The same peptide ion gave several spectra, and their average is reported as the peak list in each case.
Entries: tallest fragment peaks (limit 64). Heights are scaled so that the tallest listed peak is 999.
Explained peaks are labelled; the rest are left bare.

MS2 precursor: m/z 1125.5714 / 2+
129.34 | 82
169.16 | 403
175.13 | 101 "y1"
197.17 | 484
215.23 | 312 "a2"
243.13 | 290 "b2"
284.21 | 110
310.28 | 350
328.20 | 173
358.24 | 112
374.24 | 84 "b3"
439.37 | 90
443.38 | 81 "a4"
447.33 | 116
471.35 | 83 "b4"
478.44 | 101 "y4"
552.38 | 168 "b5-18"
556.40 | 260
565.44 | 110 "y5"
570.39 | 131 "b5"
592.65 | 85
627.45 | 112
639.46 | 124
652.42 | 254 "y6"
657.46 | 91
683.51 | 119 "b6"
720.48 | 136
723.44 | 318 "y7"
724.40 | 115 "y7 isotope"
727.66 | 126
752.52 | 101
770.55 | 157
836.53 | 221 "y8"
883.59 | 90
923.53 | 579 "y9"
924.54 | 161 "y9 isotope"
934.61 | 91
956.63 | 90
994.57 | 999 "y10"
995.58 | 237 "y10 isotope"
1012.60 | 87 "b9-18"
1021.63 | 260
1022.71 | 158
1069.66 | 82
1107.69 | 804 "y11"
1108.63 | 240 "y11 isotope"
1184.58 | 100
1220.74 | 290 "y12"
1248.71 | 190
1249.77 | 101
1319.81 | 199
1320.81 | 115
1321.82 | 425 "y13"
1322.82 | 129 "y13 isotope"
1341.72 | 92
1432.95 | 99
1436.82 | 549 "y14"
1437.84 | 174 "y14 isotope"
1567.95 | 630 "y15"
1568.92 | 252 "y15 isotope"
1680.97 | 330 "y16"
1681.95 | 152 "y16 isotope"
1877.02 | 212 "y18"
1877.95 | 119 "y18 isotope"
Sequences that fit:
* EIMPVLMDTLIASLASSSSER (prob. 99%)
Modified residues: none

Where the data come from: The sample analysed here came from Zea mays. Fragmentation was done with HCD. Fragment masses are of low resolution, good to about 0.5 m/z.